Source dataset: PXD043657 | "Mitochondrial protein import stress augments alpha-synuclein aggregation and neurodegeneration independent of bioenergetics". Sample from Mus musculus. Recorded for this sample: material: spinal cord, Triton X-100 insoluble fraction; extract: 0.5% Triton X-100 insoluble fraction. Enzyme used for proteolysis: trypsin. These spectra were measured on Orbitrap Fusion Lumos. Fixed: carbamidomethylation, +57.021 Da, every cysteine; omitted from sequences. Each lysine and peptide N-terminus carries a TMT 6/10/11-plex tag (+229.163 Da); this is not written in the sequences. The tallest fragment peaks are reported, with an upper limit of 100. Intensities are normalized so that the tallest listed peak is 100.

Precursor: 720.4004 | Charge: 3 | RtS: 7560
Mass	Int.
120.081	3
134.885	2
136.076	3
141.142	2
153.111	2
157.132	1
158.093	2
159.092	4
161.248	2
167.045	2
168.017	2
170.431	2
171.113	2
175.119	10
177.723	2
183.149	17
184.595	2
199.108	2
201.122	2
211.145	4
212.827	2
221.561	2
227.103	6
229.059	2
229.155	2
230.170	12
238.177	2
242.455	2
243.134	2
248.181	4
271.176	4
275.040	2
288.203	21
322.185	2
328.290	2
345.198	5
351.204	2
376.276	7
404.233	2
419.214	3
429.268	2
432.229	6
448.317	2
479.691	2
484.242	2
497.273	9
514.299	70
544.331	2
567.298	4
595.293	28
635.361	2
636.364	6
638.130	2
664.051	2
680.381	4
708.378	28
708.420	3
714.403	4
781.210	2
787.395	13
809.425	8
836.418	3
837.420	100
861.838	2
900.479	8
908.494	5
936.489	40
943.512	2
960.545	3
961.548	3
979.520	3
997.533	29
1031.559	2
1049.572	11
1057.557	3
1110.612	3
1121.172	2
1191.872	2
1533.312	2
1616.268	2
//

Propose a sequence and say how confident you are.
DSYIEVLLPLGTDPELR (prob. 0.99)

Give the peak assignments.
imm(Y) 136.076
y1-NH3 158.093
int(LG) 171.113
y1 175.119
int(LP-CO) 183.149
int(PE-CO) 199.108
int(LP) 211.145
int(PE) 227.103
tag ion 230.170
int(IE) 243.134
y2-NH3 271.176
y2 288.203
b1 345.198
a2 404.233
b2 432.229
int(PLGTD) 484.242
y4-NH3 497.273
y4 514.299
a3 567.298
b3 595.293
a4 680.381
b4 708.378
prec-H2O^3+ 714.403
y7 787.395
a5 809.425
b5 837.420
y8 900.479
a6 908.494
b6 936.489
y9-H2O 979.520
y9 997.533
b7-H2O 1031.559
b7 1049.572
y10 1110.612

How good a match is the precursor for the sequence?
The m/z calculates to 720.3981, so the error is +3.2 ppm.